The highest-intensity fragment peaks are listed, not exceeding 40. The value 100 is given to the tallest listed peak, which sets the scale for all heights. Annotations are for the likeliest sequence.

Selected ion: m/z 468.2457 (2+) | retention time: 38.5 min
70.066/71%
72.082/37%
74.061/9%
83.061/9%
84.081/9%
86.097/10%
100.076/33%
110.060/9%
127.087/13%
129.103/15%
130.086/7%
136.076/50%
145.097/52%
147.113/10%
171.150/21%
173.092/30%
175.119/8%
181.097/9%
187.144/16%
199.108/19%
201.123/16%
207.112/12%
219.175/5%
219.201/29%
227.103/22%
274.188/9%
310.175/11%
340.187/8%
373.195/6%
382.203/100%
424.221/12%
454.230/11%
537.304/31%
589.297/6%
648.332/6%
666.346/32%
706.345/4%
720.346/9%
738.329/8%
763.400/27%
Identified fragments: 147.113 -> y1, 310.175 -> y2, 424.221 -> y3, 537.304 -> y4, 666.346 -> y5, 763.400 -> y6, 382.203 -> y6++, 173.092 -> b2, 129.103 -> y1-H2O, 130.086 -> y1-NH3, 648.332 -> y5-H2O, 373.195 -> y6-H2O++, 145.097 -> a2, 181.097 -> internal-TP-H2O, 199.108 -> internal-TP, 227.103 -> internal-PE, 340.187 -> internal-PEL, 454.230 -> internal-PELN, 70.066 -> immonium P, 74.061 -> immonium T, 84.081 -> immonium K-NH3, 86.097 -> immonium L/I, 136.076 -> immonium Y
Sequence: ATPELNYK (0.99)
Modifications: none
Theoretical neutral mass: 934.4760 Da
Share of listed intensity explained: 70%
Bond coverage: 6 of 7
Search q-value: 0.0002
Measured neutral mass: 934.477 Da

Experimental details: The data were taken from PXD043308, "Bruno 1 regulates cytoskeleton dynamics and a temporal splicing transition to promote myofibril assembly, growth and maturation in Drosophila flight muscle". Organism(s): Drosophila melanogaster. Sample details: material: flight muscle. Cleaved with trypsin. Mass spectrometer: Q Exactive HF. Fragmentation method: HCD.